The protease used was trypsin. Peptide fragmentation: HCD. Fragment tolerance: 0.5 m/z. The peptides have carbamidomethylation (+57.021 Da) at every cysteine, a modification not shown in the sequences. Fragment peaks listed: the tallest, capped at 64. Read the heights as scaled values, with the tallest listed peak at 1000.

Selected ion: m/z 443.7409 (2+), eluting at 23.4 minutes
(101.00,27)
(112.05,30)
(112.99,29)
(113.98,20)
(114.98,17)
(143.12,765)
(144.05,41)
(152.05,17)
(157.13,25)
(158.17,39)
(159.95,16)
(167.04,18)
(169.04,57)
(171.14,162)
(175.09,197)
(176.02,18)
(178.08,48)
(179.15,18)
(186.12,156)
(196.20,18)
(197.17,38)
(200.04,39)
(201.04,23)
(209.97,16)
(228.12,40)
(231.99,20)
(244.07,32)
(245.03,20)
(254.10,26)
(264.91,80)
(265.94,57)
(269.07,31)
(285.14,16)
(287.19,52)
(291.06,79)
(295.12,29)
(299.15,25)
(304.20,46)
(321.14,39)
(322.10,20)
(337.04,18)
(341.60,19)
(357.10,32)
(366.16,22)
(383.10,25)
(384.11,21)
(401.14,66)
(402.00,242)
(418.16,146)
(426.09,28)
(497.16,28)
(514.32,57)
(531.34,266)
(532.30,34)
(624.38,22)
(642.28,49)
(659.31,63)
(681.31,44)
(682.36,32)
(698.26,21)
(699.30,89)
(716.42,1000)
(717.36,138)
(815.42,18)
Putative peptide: AVGQLNER
ID confidence: very high
Close rivals: nothing close
PTMs: none | Explained intensity: 65% | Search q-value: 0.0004 | Stretches of unproven order: A1-V2
Marked peaks: 716.42 -> y6, 143.12 -> a2, 531.34 -> y4, 175.09 -> y1, 171.14 -> b2, 418.16 -> y3, 717.36 -> y6 isotope, 699.30 -> y6-NH3, 401.14 -> y3-NH3, 659.31 -> y5, 514.32 -> y4-NH3, 287.19 -> y2-NH3, 304.20 -> y2, 228.12 -> b3, 158.17 -> y1-NH3, 532.30 -> y4 isotope, 157.13 -> y1-H2O